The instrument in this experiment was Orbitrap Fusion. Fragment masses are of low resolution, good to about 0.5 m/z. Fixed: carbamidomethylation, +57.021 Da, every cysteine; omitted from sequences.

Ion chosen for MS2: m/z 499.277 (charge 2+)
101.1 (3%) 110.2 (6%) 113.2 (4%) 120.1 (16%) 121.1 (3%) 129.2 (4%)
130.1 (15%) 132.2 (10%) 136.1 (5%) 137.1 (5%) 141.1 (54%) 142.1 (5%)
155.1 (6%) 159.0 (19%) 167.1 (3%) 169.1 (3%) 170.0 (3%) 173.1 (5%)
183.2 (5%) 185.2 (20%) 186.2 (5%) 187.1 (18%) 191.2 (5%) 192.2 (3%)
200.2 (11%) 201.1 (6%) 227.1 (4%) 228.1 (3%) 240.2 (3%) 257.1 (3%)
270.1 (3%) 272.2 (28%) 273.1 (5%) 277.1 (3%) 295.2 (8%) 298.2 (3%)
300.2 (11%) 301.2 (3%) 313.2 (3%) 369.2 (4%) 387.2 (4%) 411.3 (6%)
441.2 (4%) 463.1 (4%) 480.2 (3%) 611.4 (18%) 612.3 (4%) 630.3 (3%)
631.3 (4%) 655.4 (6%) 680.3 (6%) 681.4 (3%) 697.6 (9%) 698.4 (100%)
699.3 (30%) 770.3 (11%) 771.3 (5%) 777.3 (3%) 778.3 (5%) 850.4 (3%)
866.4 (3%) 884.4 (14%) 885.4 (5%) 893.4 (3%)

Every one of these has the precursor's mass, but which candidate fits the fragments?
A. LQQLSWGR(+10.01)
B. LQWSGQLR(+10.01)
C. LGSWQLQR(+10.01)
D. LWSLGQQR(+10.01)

Choice D (LWSLGQQR(+10.01)).

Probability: 99%
Fragment matches:
imm(W): 159.0
y1-H2O: 167.1
y1: 185.2
a2: 272.2
y2-H2O: 295.2
b2: 300.2
y2: 313.2
b3-H2O: 369.2
b3: 387.2
y3: 441.2
y4-H2O: 480.2
y5: 611.4
y5 13C: 612.3
y6-H2O: 680.3
y6: 698.4
y6 13C: 699.3
y7-H2O: 866.4
y7: 884.4
y7 13C: 885.4